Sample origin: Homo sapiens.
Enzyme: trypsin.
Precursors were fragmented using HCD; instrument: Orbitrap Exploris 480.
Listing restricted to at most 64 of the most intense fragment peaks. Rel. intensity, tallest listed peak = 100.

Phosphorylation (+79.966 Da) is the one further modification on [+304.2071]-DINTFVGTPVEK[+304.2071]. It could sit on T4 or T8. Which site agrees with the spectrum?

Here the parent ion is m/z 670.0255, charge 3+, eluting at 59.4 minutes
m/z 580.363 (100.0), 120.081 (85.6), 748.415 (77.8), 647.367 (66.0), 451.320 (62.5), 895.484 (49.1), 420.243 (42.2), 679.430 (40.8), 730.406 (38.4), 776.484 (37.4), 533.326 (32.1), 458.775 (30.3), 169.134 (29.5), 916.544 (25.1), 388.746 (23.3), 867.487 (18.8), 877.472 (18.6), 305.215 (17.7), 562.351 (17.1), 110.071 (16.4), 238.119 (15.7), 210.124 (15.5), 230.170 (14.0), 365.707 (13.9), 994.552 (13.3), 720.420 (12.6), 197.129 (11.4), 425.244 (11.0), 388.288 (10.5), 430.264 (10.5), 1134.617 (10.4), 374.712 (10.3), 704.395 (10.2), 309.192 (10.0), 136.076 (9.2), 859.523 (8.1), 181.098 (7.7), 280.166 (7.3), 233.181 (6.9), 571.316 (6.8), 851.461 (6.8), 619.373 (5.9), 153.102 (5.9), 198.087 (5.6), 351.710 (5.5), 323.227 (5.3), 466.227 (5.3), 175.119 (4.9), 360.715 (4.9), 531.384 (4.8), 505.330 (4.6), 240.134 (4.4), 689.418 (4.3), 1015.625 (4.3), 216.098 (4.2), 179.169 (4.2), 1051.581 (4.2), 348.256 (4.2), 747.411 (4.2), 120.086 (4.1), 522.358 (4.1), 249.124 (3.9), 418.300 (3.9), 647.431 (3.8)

The modified residue is T8: [+304.2071]-DINTFVGT[+79.9663]PVEK[+304.2071]. b4 at 748.415, b5 at 895.484 and b6 at 994.552 can be explained by T8 but not by T4.

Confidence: 99%
Matched peaks: imm(F) 120.081 | int. PV-CO 169.134 | int. PV 197.129 | int. NT-H2O 198.087 | int. NT 216.098 | int. TF 249.124 | whole tag 305.215 | y4++ 388.746 | b1 420.243 | y5-H3PO4++ 430.264 | y1 451.320 | y6-H3PO4++ 458.775 | a2 505.330 | b2 533.326 | y2-H2O 562.351 | y2 580.363 | a3 619.373 | b3 647.367 | y3 679.430 | a4 720.420 | b4-H2O 730.406 | b4 748.415 | y4 776.484 | y5-H3PO4 859.523 | a5 867.487 | b5-H2O 877.472 | b5 895.484 | y6-H3PO4 916.544 | b6 994.552 | b7 1051.581 | b8-H3PO4 1134.617